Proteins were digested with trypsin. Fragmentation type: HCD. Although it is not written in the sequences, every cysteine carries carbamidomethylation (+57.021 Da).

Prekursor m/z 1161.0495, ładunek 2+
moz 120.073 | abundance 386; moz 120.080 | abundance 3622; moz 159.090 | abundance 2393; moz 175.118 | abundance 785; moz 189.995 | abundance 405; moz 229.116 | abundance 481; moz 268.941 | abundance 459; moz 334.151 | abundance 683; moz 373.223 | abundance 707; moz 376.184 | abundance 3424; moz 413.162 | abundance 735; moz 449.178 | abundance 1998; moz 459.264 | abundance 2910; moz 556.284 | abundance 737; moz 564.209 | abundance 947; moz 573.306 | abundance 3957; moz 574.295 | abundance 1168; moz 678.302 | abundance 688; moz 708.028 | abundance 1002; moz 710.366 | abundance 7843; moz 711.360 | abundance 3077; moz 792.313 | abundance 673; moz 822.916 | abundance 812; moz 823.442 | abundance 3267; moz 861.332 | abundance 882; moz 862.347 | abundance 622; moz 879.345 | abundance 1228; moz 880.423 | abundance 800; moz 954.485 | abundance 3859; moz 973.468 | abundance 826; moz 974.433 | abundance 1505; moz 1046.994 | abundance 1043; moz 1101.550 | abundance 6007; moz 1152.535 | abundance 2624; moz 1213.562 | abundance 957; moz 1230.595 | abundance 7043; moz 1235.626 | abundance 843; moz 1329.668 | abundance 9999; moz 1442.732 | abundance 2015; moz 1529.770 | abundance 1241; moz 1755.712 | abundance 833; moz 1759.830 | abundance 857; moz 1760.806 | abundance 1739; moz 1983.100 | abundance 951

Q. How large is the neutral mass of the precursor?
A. 2320.084 Da, where the mass equals 2 times (m/z − 1.00728).

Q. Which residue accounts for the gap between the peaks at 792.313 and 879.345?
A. The separation is 87.032, consistent with serine (S) at residue mass 87.032.

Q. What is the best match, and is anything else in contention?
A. {"LDFWDDSIVEFMIHNGNLR": "confident, 99%"}

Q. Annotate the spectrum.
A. y11 = 1329.668, y6 = 710.366, y10 = 1230.595, y9 = 1101.550, y5 = 573.306, y8 = 954.485, imm(F) = 120.080, b3 = 376.184, y7 = 823.442, y4 = 459.264, parent-NH3^2 = 1152.535, imm(W) = 159.090, y12 = 1442.732, internal DFW = 449.178, b8-H2O = 974.433, y13 = 1529.770, b7 = 879.345, y17^2 = 1046.994, y10-NH3 = 1213.562, b7-H2O = 861.332, y15 = 1759.830, y16^2 = 973.468, y14^2 = 822.916, y15^2 = 880.423, y1 = 175.118, y5-NH3 = 556.284, internal FW = 334.151, b6 = 792.313, b2 = 229.116